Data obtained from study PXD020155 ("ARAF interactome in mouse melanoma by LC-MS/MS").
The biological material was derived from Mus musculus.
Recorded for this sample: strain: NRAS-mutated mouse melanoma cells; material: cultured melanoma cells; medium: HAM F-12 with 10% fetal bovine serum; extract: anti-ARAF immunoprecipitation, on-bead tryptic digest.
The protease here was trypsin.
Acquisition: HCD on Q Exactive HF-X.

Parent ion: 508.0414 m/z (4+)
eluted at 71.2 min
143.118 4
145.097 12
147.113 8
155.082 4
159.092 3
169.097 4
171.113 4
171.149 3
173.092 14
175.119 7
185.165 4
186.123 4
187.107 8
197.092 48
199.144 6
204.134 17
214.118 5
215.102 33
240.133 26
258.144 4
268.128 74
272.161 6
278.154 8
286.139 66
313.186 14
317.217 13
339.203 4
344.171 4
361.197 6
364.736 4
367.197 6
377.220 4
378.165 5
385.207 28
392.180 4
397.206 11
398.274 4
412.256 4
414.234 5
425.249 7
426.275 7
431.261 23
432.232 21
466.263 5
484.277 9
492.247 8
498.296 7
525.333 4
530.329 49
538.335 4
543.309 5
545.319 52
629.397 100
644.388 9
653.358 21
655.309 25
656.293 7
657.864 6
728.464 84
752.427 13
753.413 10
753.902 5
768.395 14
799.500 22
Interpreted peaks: {"W immonium": 159.092, "y1": 175.119, "b5++": 272.161, "y2-NH3": 344.171, "y2": 361.197, "y3": 432.232, "b5": 543.309, "y4": 545.319, "y5": 644.388, "b12++": 657.864}
Call: LSKDVLKDVTTNAVLAWR
Assignment confidence: probable, 90%
Elemental formula: C91H153N25O27
Calculated monoisotopic mass: 2028.1368 Da
Share of listed intensity explained: 12%
Cleavages seen: 7 of 17
Protein match: BC005685 protein (BC005685, Q99J11)
Order not shown by the fragments: L1-V5, L6-N12
Another precursor seems to contribute: KQPALDVLYDVMK [z=3] - y1 147.113, y2 278.154, y3 377.220, b4 425.249, y4 492.247, b5 538.335, b6 653.358, y5 655.309, b7 752.427, y6 768.395